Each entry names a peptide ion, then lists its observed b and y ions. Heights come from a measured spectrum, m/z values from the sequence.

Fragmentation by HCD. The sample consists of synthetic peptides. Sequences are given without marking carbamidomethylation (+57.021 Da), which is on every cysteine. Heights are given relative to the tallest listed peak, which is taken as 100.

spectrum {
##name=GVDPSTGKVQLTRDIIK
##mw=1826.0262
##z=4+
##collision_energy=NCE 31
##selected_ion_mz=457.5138
147.113:34 = y1
157.097:37 = b2
187.144:1 = y3²⁺
249.157:2 = y6³⁺
260.197:8 = y2
272.124:9 = b3
369.177:1 = b4
373.281:6 = y3
424.266:2 = y11³⁺
457.949:9 = y12³⁺
486.959:16 = y13³⁺
488.308:1 = y4
493.803:2 = y8²⁺
519.310:100 = y14³⁺
543.338:8 = y9²⁺
557.653:34 = y15³⁺
592.320:10 = b12²⁺
607.385:3 = y10²⁺
635.896:16 = y11²⁺
686.420:20 = y12²⁺
729.936:38 = y13²⁺
745.457:3 = y6
778.462:2 = y14²⁺
858.541:3 = y7
986.599:3 = y8
1085.668:2 = y9
}

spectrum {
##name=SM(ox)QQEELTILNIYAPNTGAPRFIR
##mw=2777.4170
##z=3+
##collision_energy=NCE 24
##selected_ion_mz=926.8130
235.075:60 = b2
363.133:30 = b3
491.192:30 = b4
564.817:60 = y10²⁺
600.336:40 = y11²⁺
620.234:20 = b5
681.867:40 = y12²⁺
738.410:20 = y13²⁺
795.431:40 = y14²⁺
851.973:90 = y15²⁺
862.361:10 = b7
908.515:60 = y16²⁺
959.039:80 = y17²⁺
1015.581:70 = y18²⁺
1080.102:80 = y19²⁺
1144.624:100 = y20²⁺
1208.653:80 = y21²⁺
1272.682:80 = y22²⁺
}

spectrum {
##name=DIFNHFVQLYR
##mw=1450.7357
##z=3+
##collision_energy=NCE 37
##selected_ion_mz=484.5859
175.119:42 = y1
229.118:15 = b2
338.182:25 = y2
451.266:35 = y3
481.764:39 = y7²⁺
538.785:6 = y8²⁺
579.325:55 = y4
612.320:4 = y9²⁺
627.289:6 = b5
678.393:89 = y5
774.357:4 = b6
825.462:100 = y6
873.425:1 = b7
962.521:19 = y7
1076.564:2 = y8
}

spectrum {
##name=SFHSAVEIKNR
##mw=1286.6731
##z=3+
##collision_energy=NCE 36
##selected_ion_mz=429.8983
175.119:30 = y1
209.132:4 = y3²⁺
235.108:1 = b2
265.674:16 = y4²⁺
289.162:41 = y2
330.195:3 = y5²⁺
372.167:21 = b3
379.730:8 = y6²⁺
415.248:4 = y7²⁺
417.257:100 = y3
458.764:7 = y8²⁺
459.199:12 = b4
527.294:5 = y9²⁺
530.236:13 = b5
530.341:51 = y4
629.304:7 = b6
659.383:47 = y5
758.452:17 = y6
829.489:18 = y7
916.521:29 = y8
}

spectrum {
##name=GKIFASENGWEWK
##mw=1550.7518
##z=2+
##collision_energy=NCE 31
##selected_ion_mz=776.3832
147.113:12 = y1
186.124:100 = b2
299.208:54 = b3
333.192:44 = y2
446.276:17 = b4
462.235:14 = y3
517.313:11 = b5
604.345:2 = b6
648.314:7 = y4
705.336:12 = y5
733.388:3 = b7
747.872:2 = y12²⁺
819.378:15 = y6
847.431:2 = b8
948.421:11 = y7
1035.453:40 = y8
1106.490:49 = y9
1219.574:10 = b11
1253.559:60 = y10
1366.643:22 = y11
1405.654:3 = b12
}